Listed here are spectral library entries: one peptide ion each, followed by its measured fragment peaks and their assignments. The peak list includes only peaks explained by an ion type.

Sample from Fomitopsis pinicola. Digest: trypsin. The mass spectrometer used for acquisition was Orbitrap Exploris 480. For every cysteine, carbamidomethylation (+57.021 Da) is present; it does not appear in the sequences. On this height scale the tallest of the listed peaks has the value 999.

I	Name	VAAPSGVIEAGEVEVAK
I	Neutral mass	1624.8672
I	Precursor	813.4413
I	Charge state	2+
"Peak m/z","int","label"
"171.113","683","b2"
"185.092","291","int(PS)"
"218.151","167","y2"
"242.114","219","int(PSG)"
"242.149","221","b3"
"341.182","484","int(PSGV)"
"446.262","151","y4"
"692.872","523","y14++"
"731.395","293","y7"
"802.433","598","y8"
"1044.558","999","y10"
"1200.662","357","y12"
"1384.734","299","y14"
Match probability: 0.99

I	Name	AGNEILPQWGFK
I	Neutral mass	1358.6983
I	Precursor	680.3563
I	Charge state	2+
"Peak m/z","int","label"
"120.081","183","imm F"
"129.102","141","y1-H2O"
"147.113","130","y1"
"226.083","114","b3-NH3"
"243.109","280","b3"
"301.114","172","int(GNE)"
"344.157","124","a4"
"372.152","268","b4"
"537.279","189","y4"
"665.344","127","y5"
"762.393","999","y6"
"875.478","607","y7"
Match probability: 0.99